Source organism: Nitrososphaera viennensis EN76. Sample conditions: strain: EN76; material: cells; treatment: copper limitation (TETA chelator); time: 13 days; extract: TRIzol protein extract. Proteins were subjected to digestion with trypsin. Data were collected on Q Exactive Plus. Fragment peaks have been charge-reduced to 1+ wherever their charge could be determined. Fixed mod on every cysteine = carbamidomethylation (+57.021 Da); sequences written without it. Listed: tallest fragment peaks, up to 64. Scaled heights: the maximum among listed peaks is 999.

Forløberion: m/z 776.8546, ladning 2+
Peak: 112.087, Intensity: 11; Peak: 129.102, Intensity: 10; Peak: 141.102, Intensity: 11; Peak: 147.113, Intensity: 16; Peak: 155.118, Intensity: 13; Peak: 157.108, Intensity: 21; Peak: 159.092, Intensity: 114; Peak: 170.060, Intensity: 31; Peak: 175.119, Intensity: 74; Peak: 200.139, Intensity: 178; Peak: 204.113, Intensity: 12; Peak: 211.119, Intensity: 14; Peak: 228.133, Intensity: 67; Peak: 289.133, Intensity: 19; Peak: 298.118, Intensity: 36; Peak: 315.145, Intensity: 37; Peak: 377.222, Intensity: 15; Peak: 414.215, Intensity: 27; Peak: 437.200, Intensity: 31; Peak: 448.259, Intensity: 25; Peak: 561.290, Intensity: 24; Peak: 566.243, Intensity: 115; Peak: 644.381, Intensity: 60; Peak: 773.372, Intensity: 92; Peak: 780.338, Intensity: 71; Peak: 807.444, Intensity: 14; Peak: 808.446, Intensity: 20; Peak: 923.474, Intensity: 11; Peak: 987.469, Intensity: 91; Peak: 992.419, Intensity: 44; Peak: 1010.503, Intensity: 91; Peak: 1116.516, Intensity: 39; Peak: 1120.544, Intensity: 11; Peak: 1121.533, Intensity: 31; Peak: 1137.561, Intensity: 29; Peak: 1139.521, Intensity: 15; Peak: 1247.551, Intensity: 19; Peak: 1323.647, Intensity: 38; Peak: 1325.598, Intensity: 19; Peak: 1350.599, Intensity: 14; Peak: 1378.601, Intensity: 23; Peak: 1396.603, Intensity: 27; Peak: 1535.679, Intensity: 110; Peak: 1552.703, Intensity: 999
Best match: RAWFPDVDEMMR (confident, 99%)
Modifications: none; Molecular formula: C68H101N19O19S2; Monoisotopic mass: 1551.6963 Da; Backbone bonds with an ion: 7 of 11; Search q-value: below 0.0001; Protein: Heat shock protein Hsp20 (hsp20-4, A0A060HNB5); Location: 14-25; Taxon: Nitrososphaera viennensis; Precursor neutral mass: 1551.695 Da; Stretches of unproven order: A2-F4, P5-D6, V7-D8
Matched peaks: y1 175.119, y3 437.200, y4 566.243, y6 780.338, y8 992.419, y11 1396.603, b4 561.290, b6 773.372, b8 987.469, b9 1116.516, b10 1247.551, b11 1378.601, y1-H2O 157.108, y2-NH3 289.133, b2-NH3 211.119, a11 1350.599, parent 1552.703, imm R-NH3 112.087, imm W 159.092